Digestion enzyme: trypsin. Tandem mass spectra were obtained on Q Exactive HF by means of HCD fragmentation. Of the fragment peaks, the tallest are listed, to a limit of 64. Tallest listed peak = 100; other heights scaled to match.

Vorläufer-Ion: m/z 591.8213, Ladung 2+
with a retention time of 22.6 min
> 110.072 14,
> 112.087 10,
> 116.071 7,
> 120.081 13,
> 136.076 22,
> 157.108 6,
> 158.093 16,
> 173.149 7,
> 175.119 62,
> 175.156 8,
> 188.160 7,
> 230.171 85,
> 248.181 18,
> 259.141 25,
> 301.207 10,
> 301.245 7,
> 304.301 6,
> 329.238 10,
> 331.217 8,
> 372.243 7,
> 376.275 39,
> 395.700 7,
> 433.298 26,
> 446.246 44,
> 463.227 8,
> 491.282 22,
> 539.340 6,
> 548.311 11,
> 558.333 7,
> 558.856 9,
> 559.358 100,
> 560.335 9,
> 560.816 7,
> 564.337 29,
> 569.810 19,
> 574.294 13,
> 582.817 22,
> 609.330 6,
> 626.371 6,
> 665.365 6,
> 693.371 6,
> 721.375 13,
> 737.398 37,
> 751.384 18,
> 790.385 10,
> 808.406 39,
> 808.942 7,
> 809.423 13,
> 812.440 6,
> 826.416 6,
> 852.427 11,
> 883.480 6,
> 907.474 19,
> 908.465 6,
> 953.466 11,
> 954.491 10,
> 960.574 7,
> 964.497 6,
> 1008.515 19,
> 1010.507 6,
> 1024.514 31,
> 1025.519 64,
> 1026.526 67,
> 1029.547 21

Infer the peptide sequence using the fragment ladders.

Taking the precursor at m/z 591.8213 with its charge of 2+, we get a neutral mass of 1181.628 Da.

y ions read from the C-terminal end; the starting point is water plus a proton (19.018):
y1 175.119: +156.101 = R
y 609.330: +434.211 = a stretch that the mass alone does not identify
y 737.398: +128.068 = Q
y 852.427: +115.029 = a mass that would fit D
From: last y ion; to: whole peptide (MH+); difference: 330.21 = T with the terminal +229.16

b series (read from the N-terminus; start 1.007, a proton):
b1 331.217: +330.210 = T with the terminal +229.16
b2 446.246: +115.029 = a mass that would fit D
b3 574.294: +128.048 = Q
b4 721.375: +147.081 = F
b5 808.406: +87.031 = S
b6 907.474: +99.068 = V
b7 1008.515: +101.041 = T
Delta mass, final b ion to full peptide (MH+ minus water): 156.11 = R

Combined: [TMT6plex]-T<115.029>QFSVTR. These steps give only the mass of each gap.

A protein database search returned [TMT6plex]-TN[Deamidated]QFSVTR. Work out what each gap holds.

N[Deamidated] accounts for the 115.029 gap (calc. 115.027).
Total: 1181.624 Da calculated, 1181.628 Da from the precursor.

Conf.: almost certain
Fragment annotation: R-NH3 immonium at 112.087, F immonium at 120.081, y1-H2O at 157.108, y1-NH3 at 158.093, y1 at 175.119, tag ion at 230.171, y2-NH3 at 259.141, b1 at 331.217, b2 at 446.246, b3 at 574.294, p-H2O++ at 582.817, y5 at 609.330, b4 at 721.375, y6 at 737.398, b5-H2O at 790.385, b5 at 808.406, y7 at 852.427, b6 at 907.474, b7 at 1008.515